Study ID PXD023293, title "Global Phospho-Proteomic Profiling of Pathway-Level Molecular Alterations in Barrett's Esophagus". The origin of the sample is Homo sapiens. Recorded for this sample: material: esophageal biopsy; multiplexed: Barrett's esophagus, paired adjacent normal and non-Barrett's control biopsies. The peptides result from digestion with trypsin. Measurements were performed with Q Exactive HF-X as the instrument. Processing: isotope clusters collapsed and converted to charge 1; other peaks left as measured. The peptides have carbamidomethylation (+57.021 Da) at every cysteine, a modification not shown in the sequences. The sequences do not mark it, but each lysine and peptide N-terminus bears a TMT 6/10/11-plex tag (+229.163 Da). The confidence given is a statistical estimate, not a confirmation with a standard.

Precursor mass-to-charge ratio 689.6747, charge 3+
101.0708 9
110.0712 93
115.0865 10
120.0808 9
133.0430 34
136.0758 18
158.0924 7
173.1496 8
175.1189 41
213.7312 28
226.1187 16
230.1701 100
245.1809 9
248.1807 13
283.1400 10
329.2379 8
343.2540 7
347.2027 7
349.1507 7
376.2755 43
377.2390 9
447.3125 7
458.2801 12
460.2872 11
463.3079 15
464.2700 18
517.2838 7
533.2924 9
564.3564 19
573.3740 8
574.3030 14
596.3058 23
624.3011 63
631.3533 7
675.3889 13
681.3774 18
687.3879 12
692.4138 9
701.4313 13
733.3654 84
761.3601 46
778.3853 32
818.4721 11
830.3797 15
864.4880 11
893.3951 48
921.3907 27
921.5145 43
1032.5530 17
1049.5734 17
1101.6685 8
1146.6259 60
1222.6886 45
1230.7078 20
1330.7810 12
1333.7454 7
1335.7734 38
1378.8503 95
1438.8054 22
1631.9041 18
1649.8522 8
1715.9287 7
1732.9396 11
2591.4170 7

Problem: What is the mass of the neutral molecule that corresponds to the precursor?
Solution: Computed: 2066.002 Da. Method: (m/z − 1.00728) × 3.

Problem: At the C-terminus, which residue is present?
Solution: R, arginine.

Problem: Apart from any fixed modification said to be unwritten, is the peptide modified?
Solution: Nope.

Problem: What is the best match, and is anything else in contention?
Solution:
  FSCHCPQGYQLLATR - 99%

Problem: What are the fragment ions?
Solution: 230.1701 is whole tag, 110.0712 is imm H, 733.3654 is a4, 624.3011 is b3, 1146.6259 is y10, 893.3951 is a5, 761.3601 is b4, 921.5145 is y8, 175.1189 is y1, 133.0430 is imm C(cam), 921.3907 is b5, 596.3058 is a3, 464.2700 is b2, 136.0758 is imm Y, 1032.5530 is y9-NH3, 1049.5734 is y9, 701.4313 is y6, 864.4880 is y7, 460.2872 is y4, 283.1400 is int PQG, 377.2390 is b1, 101.0708 is imm Q, 120.0808 is imm F, 573.3740 is y5, 347.2027 is y3, 158.0924 is y1-NH3, 349.1507 is int QGY

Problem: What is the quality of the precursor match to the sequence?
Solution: The theoretical value, m/z 689.6749, yields a relative error of -0.3 ppm.